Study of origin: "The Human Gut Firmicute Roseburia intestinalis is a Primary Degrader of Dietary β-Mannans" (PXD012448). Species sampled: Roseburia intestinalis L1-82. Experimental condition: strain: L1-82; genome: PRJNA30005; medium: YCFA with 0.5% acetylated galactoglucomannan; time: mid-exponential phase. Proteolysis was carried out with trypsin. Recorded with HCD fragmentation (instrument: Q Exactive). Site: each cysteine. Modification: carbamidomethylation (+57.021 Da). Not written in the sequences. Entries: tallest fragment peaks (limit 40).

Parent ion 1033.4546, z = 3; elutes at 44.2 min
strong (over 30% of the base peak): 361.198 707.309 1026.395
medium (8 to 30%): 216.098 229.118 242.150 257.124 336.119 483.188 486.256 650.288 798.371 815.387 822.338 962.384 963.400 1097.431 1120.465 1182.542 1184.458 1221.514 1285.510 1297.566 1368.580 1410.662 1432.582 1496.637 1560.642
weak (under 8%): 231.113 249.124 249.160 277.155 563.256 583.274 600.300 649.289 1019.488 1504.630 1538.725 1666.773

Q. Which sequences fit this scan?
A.
1) KDEINSQFGYDLQGAFTSAGM(ox)DGSSDWR | 0.99

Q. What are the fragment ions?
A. internal SQ = 216.098, internal DL = 229.118, internal FT-H2O = 231.113, internal LQ = 242.150, internal FT = 249.124, internal QGA = 257.124, internal GYD = 336.119, y2 = 361.198, internal FGYD = 483.188, b4 = 486.256, y4 = 563.256, b5-NH3 = 583.274, b5 = 600.300, b11 2+ = 649.289, y5 = 650.288, y6 = 707.309, b14 2+ = 798.371, b7 = 815.387, y7 = 822.338, b9 = 1019.488, y9 = 1026.395, y10 = 1097.431, y11-CH4SO = 1120.465, b10 = 1182.542, y11 = 1184.458, y12-CH4SO = 1221.514, y12 = 1285.510, b11 = 1297.566, y13-CH4SO = 1368.580, b12 = 1410.662, y13 = 1432.582, y15-CH4SO = 1496.637, b13 = 1538.725, y15 = 1560.642, b15 = 1666.773